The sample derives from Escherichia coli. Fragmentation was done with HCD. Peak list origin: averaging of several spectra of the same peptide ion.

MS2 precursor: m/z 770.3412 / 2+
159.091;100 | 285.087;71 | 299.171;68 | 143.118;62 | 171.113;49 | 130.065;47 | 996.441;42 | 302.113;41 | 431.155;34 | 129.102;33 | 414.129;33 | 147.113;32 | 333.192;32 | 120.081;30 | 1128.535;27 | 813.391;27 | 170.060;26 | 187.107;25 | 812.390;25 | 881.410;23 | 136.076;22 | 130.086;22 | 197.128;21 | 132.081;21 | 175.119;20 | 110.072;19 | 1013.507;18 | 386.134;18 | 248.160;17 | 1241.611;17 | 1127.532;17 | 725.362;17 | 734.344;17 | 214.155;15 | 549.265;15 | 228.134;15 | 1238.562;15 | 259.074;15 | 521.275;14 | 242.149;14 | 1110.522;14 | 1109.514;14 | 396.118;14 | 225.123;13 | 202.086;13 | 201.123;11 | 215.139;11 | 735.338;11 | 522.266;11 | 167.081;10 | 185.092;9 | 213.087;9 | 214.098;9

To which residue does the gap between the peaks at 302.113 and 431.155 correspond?
The gap comes to 129.042. The residue that fits is glutamate (E), residue mass 129.043.

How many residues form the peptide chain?
Residue count: 12.

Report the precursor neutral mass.
The m/z less the proton mass (1.00728), all multiplied by 2, is 1538.668 Da.

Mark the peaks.
m/z 147.11: y1
m/z 333.19: y2
m/z 549.27: y4
m/z 734.34: y6
m/z 881.41: y7
m/z 996.44: y8
m/z 1109.51: y9
m/z 1238.56: y10
m/z 302.11: b2
m/z 431.16: b3
m/z 129.10: y1-H2O
m/z 130.09: y1-NH3
m/z 120.08: imm. F
m/z 159.09: imm. W
m/z 735.34: y6 M+1
m/z 1110.52: y9 M+1

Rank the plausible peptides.
WDEIDFNASEWK
Match probability: 99%

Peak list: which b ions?
b2 and b3.

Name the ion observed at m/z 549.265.
You are looking at y4 at m/z 549.265, which corresponds to the last 4 residues (SEWK), charge 1+.

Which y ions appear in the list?
y1, y2, y4, y6, y7, y8, y9 and y10.

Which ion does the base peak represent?
Ion: imm. W. m/z: 159.091. Corresponds to the immonium ion of tryptophan.